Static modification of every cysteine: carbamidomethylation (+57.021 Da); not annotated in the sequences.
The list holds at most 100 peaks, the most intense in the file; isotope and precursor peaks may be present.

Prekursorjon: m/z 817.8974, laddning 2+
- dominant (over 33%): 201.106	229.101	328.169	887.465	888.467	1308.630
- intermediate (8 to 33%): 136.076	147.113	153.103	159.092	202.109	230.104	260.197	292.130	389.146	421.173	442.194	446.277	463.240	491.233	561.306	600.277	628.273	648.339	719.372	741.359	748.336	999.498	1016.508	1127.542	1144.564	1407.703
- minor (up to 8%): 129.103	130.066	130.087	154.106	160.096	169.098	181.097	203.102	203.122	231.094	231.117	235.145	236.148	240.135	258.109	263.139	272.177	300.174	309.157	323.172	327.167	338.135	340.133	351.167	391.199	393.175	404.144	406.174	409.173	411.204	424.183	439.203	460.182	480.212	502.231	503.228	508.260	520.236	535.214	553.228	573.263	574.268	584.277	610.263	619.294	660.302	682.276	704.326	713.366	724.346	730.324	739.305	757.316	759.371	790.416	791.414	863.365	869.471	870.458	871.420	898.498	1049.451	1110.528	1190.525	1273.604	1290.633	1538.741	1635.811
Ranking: {"PMVYQEPAASDWLK": "very strong"}
PTMs: none; Calculated mass: 1633.7810 Da; Precursor mass error: -0.5 ppm; Matched intensity: 63%; Backbone bonds with an ion: 12 of 13; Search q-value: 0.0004; Precursor neutral mass: 1633.780 Da; Peptide ends: one end was not made by the enzyme
Explained peaks: y1-H2O at 129.103, y1-NH3 at 130.087, immonium Y at 136.076, y1 at 147.113, immonium W at 159.092, immonium W iso1 at 160.096, int(PA) at 169.098, a2 at 201.106, a2 iso1 at 202.109, int(MV-CO) at 203.122, b2 at 229.101, b2 iso1 at 230.104, int(MV) at 231.117, int(VY-CO) at 235.145, int(VY-CO) iso1 at 236.148, int(PAA) at 240.135, int(QE) at 258.109, y2 at 260.197, int(VY) at 263.139, int(YQ) at 292.130, a3 at 300.174, int(PAAS) at 327.167, b3 at 328.169, int(SDW) at 389.146, int(VYQ) at 391.199, int(YQE) at 421.173, int(PAASD) at 442.194, y3 at 446.277, int(ASDW) at 460.182, a4 at 463.240, b4 at 491.233, int(SDWL) at 502.231, y4 at 561.306, b5 at 619.294, int(PAASDW) at 628.273, y5 at 648.339, y6 at 719.372, b6-H2O at 730.324, b6 at 748.336, y7 at 790.416, y8 at 887.465, y9 at 1016.508, y10-NH3 at 1127.542, y10 at 1144.564

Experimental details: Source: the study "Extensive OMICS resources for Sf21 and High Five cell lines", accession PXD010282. Organisms in this study: Spodoptera frugiperda and Trichoplusia ni. Recorded for this sample: strain: High Five; material: cells; extract: tryptic peptides, high pH reversed-phase prefractionated; method: MaxQuant Andromeda peak list, HCD FTMS. Proteins were proteolysed with trypsin. Processing: isotope clusters collapsed and converted to charge 1; other peaks left as measured.